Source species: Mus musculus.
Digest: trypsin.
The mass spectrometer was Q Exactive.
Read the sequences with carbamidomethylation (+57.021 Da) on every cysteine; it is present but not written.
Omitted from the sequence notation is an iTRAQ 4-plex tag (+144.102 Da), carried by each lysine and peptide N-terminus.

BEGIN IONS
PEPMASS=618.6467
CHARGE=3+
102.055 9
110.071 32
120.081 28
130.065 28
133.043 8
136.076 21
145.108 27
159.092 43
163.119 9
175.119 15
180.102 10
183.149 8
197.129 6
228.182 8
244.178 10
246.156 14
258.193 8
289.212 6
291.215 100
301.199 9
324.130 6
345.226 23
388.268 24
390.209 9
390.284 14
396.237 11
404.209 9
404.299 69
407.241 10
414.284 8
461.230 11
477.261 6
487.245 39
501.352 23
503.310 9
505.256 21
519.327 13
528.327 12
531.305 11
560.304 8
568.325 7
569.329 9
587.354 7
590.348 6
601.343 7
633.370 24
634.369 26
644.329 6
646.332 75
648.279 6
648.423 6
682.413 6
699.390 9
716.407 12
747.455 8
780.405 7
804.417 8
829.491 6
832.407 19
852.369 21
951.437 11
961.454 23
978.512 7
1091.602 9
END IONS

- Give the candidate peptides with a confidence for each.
  TVWDWELM(ox)NDIK (almost certain)

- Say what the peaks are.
  291.22 y1
646.33 b4
404.30 y2
159.09 imm W
145.11 tag ion
633.37 y4
961.45 b6
345.23 b2
832.41 b5
246.16 b1
519.33 y3
716.41 y5-CH4SO
531.31 b3
102.06 imm E
503.31 a3
804.42 a5
780.41 y5
829.49 y6-CH4SO

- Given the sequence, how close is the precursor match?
  Compared with the calculated m/z (618.6497), the error amounts to -4.9 ppm.